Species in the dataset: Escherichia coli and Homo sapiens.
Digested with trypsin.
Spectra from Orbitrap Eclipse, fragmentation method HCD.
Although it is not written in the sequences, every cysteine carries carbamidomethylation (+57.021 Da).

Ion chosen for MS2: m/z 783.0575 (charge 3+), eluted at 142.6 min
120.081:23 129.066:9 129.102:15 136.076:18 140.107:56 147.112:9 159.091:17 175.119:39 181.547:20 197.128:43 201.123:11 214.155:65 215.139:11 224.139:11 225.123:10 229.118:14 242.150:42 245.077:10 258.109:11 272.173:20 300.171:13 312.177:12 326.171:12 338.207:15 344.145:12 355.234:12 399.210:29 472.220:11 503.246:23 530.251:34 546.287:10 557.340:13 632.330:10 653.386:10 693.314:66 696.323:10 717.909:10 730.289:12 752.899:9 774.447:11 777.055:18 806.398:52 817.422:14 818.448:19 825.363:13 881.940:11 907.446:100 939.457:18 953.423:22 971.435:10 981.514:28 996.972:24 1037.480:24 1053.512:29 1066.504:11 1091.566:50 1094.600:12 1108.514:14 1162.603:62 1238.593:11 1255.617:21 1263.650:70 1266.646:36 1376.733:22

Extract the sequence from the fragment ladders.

At charge 3+, a precursor m/z of 783.0575 gives a neutral mass of 2346.151 Da.

y series from the C-terminal end, starting value H2O + H+ (19.018):
y1 175.119: +156.101 = R
y2 312.177: +137.058 = H
y3 399.210: +87.033 = S
y4 530.251: +131.041 = M
y5 693.314: +163.063 = Y
y6 806.398: +113.084 = L/I
y7 907.446: +101.048 = T
y? 1091.566: +184.120 = a mass that would fit A + L/I
y? 1162.603: +71.037 = A
y? 1263.650: +101.047 = T
y? 1376.733: +113.083 = L/I
From the end of the y ladder to the whole peptide (MH+): 970.42 = unidentified residues

Stepping through the b ions from the N-terminus, beginning from a proton (1.007):
b2 242.150: +241.143 = a mass that would fit L/I + Q
b3 355.234: +113.084 = L/I
b? 971.435: +616.201 = unidentified residues

Combined: [241.143]L[616.201]LTA[184.120]TLYMSHR. These steps give only the mass of each gap. L = Leu or Ile.

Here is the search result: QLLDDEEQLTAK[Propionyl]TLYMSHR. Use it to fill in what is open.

241.143 Da is QL, whose residues add up to 241.143.
616.201 Da is DDEEQ, whose residues add up to 616.198.
184.120 Da is K[Propionyl], whose residues add up to 184.121.
Total: 2346.153 Da calculated, 2346.151 Da from the precursor.

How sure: 0.90
Annotation: 136.076 -> imm. Y, 175.119 -> y1, 197.128 -> int LT-H2O, 201.123 -> int LD-CO, 214.155 -> a2, 215.139 -> int LT, 224.139 -> b2-H2O, 225.123 -> b2-NH3, 229.118 -> int LD, 242.150 -> b2, 245.077 -> int DE, 258.109 -> int EQ, 312.177 -> y2, 338.207 -> b3-NH3, 344.145 -> int LDD, 355.234 -> b3, 399.210 -> y3, 530.251 -> y4, 546.287 -> y8++, 632.330 -> y10++, 693.314 -> y5, 696.323 -> b6-H2O, 752.899 -> y12++, 777.055 -> precursor-H2O+++, 806.398 -> y6, 817.422 -> y13++, 825.363 -> b7-H2O, 881.940 -> y14++, 907.446 -> y7, 939.457 -> y15++, 953.423 -> b8-H2O, 971.435 -> b8, 996.972 -> y16++, 1053.512 -> y17++, 1066.504 -> b9-H2O, 1091.566 -> y8, 1162.603 -> y9, 1238.593 -> b11-H2O, 1263.650 -> y10, 1376.733 -> y11